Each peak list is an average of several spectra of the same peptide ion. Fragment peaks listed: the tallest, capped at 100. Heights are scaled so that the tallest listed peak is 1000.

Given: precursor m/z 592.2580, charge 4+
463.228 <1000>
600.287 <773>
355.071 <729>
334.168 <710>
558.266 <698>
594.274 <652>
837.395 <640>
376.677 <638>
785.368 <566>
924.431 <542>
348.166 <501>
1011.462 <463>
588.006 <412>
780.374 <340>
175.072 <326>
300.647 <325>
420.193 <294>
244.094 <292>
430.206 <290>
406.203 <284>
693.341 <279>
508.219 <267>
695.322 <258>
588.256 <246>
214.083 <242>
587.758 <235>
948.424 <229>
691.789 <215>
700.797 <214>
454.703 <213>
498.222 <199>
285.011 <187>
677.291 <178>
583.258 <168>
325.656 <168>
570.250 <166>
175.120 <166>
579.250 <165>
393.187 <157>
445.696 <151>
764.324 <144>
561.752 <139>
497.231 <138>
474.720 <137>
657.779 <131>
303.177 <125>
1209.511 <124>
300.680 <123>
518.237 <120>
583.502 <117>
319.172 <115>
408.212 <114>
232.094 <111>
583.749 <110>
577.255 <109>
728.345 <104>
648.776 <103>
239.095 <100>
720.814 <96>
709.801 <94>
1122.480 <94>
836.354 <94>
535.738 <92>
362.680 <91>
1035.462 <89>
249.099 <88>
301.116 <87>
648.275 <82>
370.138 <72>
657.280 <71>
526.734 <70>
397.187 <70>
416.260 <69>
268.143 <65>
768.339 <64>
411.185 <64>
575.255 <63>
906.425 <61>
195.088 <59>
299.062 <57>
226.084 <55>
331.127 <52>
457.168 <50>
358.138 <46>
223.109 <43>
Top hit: SRGEQHGSSSGSSSSYGQHGSGSR
How sure: confident
Theoretical neutral mass: 2365.0028 Da
Species: Homo sapiens
Order not shown by the fragments: S1-E4, G22-S23
What each peak is:
internal SS 175.072
y1+ 175.120
internal HG 195.088
internal GSS-H2O 214.083
y5-H2O++ 223.109
internal GSS 232.094
y6++ 300.647
y3+ 319.172
b6++ 348.166
b7++ 376.677
y8++ 393.187
y4+ 406.203
b8-H2O++ 411.185
b8++ 420.193
b4+ 430.206
b9-H2O++ 454.703
y5+ 463.228
y9++ 474.720
b10-H2O++ 498.222
y10++ 518.237
b11-H2O++ 526.734
b11++ 535.738
b5+ 558.266
y11++ 561.752
b12-H2O++ 570.250
b12++ 579.250
y6-NH3+ 583.258
prec-H2O++++ 587.758
prec-NH3++++ 588.006
prec-NH3++++ isotope 588.256
y6+ 600.287
y13++ 648.776
b14-H2O++ 657.280
b14-NH3++ 657.779
y14++ 677.291
b6+ 695.322
b15-H2O++ 700.797
b15++ 709.801
y15++ 720.814
y7+ 728.345
y16++ 764.324
y8-NH3+ 768.339
y8+ 785.368
y18++ 836.354
y9+ 948.424
y10+ 1035.462

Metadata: The sample was prepared from Homo sapiens. For these spectra the fragmentation method was HCD.